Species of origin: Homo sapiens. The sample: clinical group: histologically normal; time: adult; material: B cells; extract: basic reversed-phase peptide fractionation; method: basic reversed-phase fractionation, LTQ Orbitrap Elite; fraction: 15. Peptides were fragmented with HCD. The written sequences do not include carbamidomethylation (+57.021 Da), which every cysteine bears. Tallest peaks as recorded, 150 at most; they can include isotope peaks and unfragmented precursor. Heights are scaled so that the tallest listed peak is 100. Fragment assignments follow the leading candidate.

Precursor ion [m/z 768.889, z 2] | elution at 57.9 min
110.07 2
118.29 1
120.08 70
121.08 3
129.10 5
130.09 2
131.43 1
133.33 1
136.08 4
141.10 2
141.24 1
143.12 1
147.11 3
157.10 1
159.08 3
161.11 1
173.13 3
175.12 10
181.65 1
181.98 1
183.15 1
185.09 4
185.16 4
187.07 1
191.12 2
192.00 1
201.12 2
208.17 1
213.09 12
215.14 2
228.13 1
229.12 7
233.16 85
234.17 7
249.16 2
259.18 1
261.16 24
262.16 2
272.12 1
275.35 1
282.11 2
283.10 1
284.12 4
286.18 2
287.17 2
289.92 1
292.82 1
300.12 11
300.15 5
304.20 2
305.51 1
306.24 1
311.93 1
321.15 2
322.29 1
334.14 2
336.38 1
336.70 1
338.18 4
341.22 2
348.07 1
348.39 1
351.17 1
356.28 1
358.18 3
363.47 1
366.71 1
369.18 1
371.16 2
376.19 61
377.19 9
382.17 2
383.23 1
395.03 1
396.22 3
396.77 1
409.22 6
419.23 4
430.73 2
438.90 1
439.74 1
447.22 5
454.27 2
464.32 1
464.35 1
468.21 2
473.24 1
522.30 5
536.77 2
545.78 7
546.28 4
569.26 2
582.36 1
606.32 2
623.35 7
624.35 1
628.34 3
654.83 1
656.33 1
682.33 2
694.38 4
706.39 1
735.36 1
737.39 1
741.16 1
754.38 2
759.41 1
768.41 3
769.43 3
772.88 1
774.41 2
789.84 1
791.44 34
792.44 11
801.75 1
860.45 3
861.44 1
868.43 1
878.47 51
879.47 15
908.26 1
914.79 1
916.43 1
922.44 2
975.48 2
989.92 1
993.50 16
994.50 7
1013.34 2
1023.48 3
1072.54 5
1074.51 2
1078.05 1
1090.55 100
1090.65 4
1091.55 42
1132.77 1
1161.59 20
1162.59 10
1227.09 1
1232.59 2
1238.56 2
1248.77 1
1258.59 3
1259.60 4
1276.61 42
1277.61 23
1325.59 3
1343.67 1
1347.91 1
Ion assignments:
ion	m/z
y1 +R	175.12
y2 +Y	338.18
y3 +A	409.22
y4 +L	522.30
y5 +T	623.35
y6 +A	694.38
y7 +P	791.44
y7++	396.22
y8 +S	878.47
y8++	439.74
y9 +D	993.50
y10 +P	1090.55
y10++	545.78
y11 +A	1161.59
y12 +D	1276.61
b2 +FI	261.16
b3 +D	376.19
b4 +A	447.22
y2-NH3	321.15
y5-NH3	606.32
y7-NH3	774.41
y8-NH3	861.44
y8-H2O++	430.73
y10-H2O	1072.54
y10-H2O++	536.77
b3-H2O	358.18
a2	233.16
a4	419.23
int SP-CO	157.10
int DA-CO	159.08
int SP	185.09
int DA	187.07
int ID-CO	201.12
int PD	213.09
int TL	215.14
int ID	229.12
int PDS-H2O	282.11
int DAP	284.12
int ATL	286.18
int PDS	300.12
int IDA	300.15
int APDS	371.16
int PATL	383.23
int PATLA	454.27
int PDSPA	468.21
int PDSPAT	569.26
immonium F	120.08
immonium Y	136.08
immonium F isotope	121.08
a2 isotope	234.17
b2 isotope	262.16
b3 isotope	377.19
y10++ isotope	546.28
y5 isotope	624.35
y7 isotope	792.44
y8 isotope	879.47
y9 isotope	994.50
y10 isotope	1091.55
y11 isotope	1162.59
y12 isotope	1277.61
Putative IDs:
- FIDAPDSPATLAYR (confident)
Modified residues: none
Molecular formula: C70H105N17O22
Calculated mass: 1535.7620 Da
Protein match: Cytosolic Fe-S cluster assembly factor NUBP1 (NUBP1, P53384)
Residues: 284-297
Taxon: Homo sapiens
Measured neutral mass: 1535.763 Da